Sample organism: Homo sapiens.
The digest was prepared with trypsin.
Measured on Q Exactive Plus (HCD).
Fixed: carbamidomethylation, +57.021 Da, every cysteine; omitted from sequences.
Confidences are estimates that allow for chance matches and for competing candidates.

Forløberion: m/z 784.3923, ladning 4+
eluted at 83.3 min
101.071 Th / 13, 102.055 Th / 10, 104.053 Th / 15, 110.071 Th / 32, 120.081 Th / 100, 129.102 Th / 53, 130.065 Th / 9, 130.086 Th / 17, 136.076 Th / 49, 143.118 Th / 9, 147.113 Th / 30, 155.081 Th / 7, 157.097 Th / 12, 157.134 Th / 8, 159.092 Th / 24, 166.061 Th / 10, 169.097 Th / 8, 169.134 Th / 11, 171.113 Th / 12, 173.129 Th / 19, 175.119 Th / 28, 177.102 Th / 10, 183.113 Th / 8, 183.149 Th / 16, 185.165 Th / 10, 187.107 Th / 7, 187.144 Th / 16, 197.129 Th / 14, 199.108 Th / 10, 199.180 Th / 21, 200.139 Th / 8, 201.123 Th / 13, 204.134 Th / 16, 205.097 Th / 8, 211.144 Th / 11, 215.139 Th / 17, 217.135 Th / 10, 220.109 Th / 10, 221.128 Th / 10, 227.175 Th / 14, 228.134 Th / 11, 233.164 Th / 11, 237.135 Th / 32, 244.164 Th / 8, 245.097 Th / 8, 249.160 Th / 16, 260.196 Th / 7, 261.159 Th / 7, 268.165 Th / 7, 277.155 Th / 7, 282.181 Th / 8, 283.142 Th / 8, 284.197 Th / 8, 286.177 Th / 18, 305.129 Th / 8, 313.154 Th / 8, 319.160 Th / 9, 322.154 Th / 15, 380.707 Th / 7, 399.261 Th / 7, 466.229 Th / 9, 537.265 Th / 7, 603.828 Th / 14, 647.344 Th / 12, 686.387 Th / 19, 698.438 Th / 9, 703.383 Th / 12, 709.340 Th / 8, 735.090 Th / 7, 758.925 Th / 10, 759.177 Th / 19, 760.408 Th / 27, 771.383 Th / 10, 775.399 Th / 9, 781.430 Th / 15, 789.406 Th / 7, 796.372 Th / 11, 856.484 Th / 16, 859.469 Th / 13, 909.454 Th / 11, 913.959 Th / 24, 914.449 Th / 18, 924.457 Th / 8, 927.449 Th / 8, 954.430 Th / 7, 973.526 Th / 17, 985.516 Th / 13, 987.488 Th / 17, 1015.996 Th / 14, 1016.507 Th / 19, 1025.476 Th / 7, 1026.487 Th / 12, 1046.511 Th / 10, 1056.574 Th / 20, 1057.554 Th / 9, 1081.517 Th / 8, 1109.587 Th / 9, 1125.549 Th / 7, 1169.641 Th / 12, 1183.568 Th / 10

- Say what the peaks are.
  101.07: imm. Q; 104.05: imm. M; 110.07: imm. H; 120.08: imm. F; 129.10: y1-H2O; 130.09: y1-NH3; 147.11: y1; 187.11: y2-NH3; 204.13: y2; 237.14: b2; 282.18: internal-PLA; 319.16: y3; 380.71: b8^2; 466.23: y4; 537.27: y5; 703.38: b7; 709.34: y7; 760.41: b8; 771.38: y15^2; 796.37: y8; 859.47: b9; 909.45: y9; 913.96: y18^2; 973.53: b10; 987.49: y19^2; 1016.00: y20^2; 1046.51: y10; 1081.52: y21^2; 1183.57: y11

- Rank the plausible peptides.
  VHPLAGQGVNMGFGDISSLAHHLSTAAFN(deam)GK, high

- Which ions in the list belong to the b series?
  b2, b7, b8, b9 and b10.

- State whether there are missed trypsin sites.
  No missed sites.

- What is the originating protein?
  Ubiquinone biosynthesis monooxygenase COQ6, mitochondrial (COQ6, Q9Y2Z9), residues 371 to 401.

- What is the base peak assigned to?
  m/z 120.081, ion imm. F, the immonium ion of phenylalanine.